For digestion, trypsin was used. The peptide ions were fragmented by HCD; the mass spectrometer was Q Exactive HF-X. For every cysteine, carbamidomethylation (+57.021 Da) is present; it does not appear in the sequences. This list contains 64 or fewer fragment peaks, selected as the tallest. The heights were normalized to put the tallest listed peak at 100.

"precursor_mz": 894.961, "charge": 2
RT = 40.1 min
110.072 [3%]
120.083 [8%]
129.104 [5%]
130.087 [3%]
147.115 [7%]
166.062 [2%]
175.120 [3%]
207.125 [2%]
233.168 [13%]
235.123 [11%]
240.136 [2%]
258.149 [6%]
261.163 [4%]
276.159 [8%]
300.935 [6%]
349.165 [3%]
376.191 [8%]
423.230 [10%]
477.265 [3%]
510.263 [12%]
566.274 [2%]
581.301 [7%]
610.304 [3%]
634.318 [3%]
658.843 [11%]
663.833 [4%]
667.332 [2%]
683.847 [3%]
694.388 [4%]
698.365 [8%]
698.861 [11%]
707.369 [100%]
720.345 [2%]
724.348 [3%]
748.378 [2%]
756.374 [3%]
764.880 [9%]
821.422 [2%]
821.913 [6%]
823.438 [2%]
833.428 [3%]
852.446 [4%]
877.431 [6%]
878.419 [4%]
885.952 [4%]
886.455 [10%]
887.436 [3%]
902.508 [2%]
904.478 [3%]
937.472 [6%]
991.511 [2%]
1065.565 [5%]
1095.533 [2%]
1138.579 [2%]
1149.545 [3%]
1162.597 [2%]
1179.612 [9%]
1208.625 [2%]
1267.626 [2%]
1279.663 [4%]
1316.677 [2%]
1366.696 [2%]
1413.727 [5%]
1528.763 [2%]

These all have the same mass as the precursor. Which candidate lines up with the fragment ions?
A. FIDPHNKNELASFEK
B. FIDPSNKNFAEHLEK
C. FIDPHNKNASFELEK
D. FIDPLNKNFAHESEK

The answer is A. Matched b and y ions by option: 26 for A, 11 for B, 17 for C and 11 for D.

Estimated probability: 99%
Interpreted peaks: 147.115 -> y1+, 276.159 -> y2+, 423.230 -> y3+, 510.263 -> y4+, 581.301 -> y5+, 694.388 -> y6+, 823.438 -> y7+, 937.472 -> y8+, 1065.565 -> y9+, 1179.612 -> y10+, 1316.677 -> y11+, 658.843 -> y11++, 1413.727 -> y12+, 707.369 -> y12++, 1528.763 -> y13+, 764.880 -> y13++, 821.422 -> y14++, 261.163 -> b2+, 376.191 -> b3+, 610.304 -> b5+, 724.348 -> b6+, 852.446 -> b7+, 1095.533 -> b9+, 1208.625 -> b10+, 1279.663 -> b11+, 1366.696 -> b12+, 683.847 -> b12++, 821.913 -> b14++, 129.104 -> y1-H2O+, 130.087 -> y1-NH3+, 258.149 -> y2-H2O+, 1162.597 -> y10-NH3+, 698.365 -> y12-H2O++, 698.861 -> y12-NH3++, 756.374 -> y13-NH3++, 748.378 -> b13-H2O++, 233.168 -> a2+, 885.952 -> p-H2O++, 886.455 -> p-NH3++, 207.125 -> int(PH-CO), 235.123 -> int(PH), 349.165 -> int(PHN), 477.265 -> int(PHNK), 110.072 -> immonium H, 120.083 -> immonium F